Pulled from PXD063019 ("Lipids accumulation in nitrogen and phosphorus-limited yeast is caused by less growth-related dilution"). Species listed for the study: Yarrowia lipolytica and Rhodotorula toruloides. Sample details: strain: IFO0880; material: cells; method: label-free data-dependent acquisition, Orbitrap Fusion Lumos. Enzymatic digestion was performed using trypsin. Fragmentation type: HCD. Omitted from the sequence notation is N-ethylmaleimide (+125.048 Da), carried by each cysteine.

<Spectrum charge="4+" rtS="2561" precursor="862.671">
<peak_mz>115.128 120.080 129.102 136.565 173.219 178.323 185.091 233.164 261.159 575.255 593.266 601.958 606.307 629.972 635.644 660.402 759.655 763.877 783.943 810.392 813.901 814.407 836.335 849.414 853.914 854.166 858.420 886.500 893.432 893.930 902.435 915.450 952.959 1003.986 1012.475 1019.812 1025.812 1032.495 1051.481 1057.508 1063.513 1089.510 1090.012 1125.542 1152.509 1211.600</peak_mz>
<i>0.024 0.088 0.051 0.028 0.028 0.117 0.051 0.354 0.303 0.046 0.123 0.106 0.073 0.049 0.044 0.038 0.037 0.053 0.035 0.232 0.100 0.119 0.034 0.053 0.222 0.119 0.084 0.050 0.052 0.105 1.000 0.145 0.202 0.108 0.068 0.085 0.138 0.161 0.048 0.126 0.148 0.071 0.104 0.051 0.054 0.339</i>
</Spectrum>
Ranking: {"IFIGTKPEPSAEDGTTPSPSSHPQAPSSTPSPSR": "90%"}
PTMs: none; Monoisotopic mass: 3446.6590 Da; Bond coverage: 10 of 33; Residues whose order the peaks leave open: I1-F2, I3-K6, P7-E8, P9-E12, D13-T15, P19-H22, P23-A25, P26-R34
Assigned peaks: 120.080 Imm-F; 185.091 int(PS); 233.164 a2+; 261.159 b2+; 593.266 int(PSPSSH); 601.958 y18+++; 606.307 y12++; 635.644 y19+++; 660.402 b6+; 763.877 b15-NH3++; 810.392 y16++; 813.901 b16-H2O++; 814.407 b16-NH3++; 853.914 y17++; 858.420 precursor-NH3++++; 886.500 b8+; 893.432 y18-H2O++; 893.930 y18-NH3++; 902.435 y18++; 915.450 y9+; 952.959 y19++; 1089.510 y22++; 1090.012 y22++ iso1; 1211.600 y12+